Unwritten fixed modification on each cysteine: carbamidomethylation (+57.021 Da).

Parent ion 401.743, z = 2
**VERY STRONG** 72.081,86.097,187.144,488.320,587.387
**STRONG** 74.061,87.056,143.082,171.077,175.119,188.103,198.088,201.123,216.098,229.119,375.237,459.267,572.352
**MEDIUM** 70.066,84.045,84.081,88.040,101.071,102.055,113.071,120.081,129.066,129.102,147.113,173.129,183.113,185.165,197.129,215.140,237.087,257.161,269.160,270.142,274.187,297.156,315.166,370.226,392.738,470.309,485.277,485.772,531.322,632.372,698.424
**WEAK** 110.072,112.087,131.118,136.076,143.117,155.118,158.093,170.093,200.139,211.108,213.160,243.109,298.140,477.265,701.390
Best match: NTVLTVR
Confidence: 99%
PTMs: none
Elemental formula: C34H63N11O11
Share of listed intensity explained: 66%
Bond coverage: 5 of 6
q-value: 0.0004
Measured neutral mass: 801.471 Da
Fragment assignments: imm(V) 72.081, imm(T) 74.061, imm(L/I) 86.097, a1 87.056, imm(R-NH3) 112.087, y1-NH3 158.093, internal-TV-CO 173.129, y1 175.119, internal-TV-H2O 183.113, internal-VL-CO 185.165, internal-LT-CO 187.144, a2 188.103, internal-LT-H2O 197.129, b2-H2O 198.088, internal-TV 201.123, internal-VL 213.160, internal-LT 215.140, b2 216.098, y2-NH3 257.161, y2 274.187, b3-H2O 297.156, b3-NH3 298.140, b3 315.166, y3 375.237, precursor-H2O++ 392.738, y4-H2O 470.309, y4 488.320, y5 587.387

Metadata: The sample analysed here came from Nasonia vitripennis. Protease for the digest: trypsin. The instrument used was Q Exactive HF.